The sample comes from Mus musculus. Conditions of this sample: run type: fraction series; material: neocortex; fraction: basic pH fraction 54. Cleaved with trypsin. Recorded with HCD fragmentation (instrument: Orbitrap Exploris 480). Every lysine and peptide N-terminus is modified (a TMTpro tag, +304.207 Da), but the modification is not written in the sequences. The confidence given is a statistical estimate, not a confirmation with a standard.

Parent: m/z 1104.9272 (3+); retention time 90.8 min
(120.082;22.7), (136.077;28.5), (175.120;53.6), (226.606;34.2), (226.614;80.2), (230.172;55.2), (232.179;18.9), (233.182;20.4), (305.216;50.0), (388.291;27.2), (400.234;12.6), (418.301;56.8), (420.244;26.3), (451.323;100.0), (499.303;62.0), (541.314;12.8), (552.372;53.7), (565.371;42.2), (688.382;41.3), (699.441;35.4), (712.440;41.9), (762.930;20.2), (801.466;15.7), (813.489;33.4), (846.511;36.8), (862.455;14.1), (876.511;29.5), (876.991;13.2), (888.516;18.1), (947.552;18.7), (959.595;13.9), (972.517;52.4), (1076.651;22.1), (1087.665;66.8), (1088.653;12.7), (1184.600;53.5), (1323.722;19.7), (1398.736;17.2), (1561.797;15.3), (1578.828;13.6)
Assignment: DEALETEKVQYTLPDGSTLDVGPAR, probable
Theoretical neutral mass: 3311.7382 Da; Error: +6.5 ppm; Matched intensity: 30%; Cleavages seen: 10 of 24; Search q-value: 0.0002; Protein: Beta-centractin (Actr1b, Q8R5C5); Residues: 231-255; Order not shown by the fragments: E2-E5, T6-K8, V9-Q10, T12-L13, P14-D15, G16-D20, G22-A24
Explained peaks: 136.077 -> imm(Y), 175.120 -> y1, 305.216 -> cleaved tag, 400.234 -> y4, 420.244 -> b1, 499.303 -> y5, 762.930 -> b8++, 862.455 -> b5, 972.517 -> y10, 1184.600 -> y12, 1398.736 -> y14, 1561.797 -> y15